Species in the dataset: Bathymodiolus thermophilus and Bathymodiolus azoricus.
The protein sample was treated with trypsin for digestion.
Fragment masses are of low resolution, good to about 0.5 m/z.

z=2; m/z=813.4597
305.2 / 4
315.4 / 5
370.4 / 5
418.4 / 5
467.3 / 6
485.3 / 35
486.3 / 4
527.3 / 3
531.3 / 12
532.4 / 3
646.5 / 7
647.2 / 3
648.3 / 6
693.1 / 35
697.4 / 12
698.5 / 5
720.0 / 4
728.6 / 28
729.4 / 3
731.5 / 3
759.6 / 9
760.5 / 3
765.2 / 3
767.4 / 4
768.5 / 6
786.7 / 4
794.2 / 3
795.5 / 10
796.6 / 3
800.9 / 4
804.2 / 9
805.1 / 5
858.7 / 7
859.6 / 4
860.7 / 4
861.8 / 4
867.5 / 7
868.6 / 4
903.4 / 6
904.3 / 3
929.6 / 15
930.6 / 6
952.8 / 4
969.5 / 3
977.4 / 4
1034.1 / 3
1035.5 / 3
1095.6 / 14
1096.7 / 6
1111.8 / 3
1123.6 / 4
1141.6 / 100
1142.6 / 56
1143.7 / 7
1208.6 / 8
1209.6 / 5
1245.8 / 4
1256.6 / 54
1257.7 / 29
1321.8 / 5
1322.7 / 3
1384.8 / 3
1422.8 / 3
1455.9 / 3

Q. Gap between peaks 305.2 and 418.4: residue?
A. The difference is 113.2, which corresponds to leucine or isoleucine (L/I), residue mass 113.1.

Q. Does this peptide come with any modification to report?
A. Negative.

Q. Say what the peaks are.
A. [(305.2, "y3"), (418.4, "y4"), (531.3, "y5"), (646.5, "y6"), (759.6, "y7"), (858.7, "y8"), (929.6, "y9"), (1141.6, "y11"), (1256.6, "y12"), (1384.8, "y13"), (693.1, "y13++"), (1455.9, "y14"), (728.6, "y14++"), (370.4, "b4"), (485.3, "b5"), (697.4, "b7"), (768.5, "b8"), (867.5, "b9"), (1095.6, "b11"), (1208.6, "b12"), (1321.8, "b13"), (1422.8, "b14"), (1123.6, "y11-H2O"), (467.3, "b5-H2O"), (804.2, "prec-H2O++"), (486.3, "b5 M+1"), (532.4, "y5 M+1"), (698.5, "b7 M+1"), (760.5, "y7 M+1"), (859.6, "y8 M+1"), (868.6, "b9 M+1"), (930.6, "y9 M+1"), (1096.7, "b11 M+1"), (1142.6, "y11 M+1"), (1209.6, "b12 M+1"), (1257.7, "y12 M+1"), (1322.7, "b13 M+1")]

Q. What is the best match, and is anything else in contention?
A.
1) AVAKDPDAVIDILTGK | 0.99

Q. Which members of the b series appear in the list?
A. b4, b5, b7, b8, b9, b11, b12, b13 and b14.

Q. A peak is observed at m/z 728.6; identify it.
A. m/z 728.6 represents y14++, namely the last 14 residues (AKDPDAVIDILTGK), charge 2+.

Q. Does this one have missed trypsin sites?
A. Yes: after K4 (1 in all).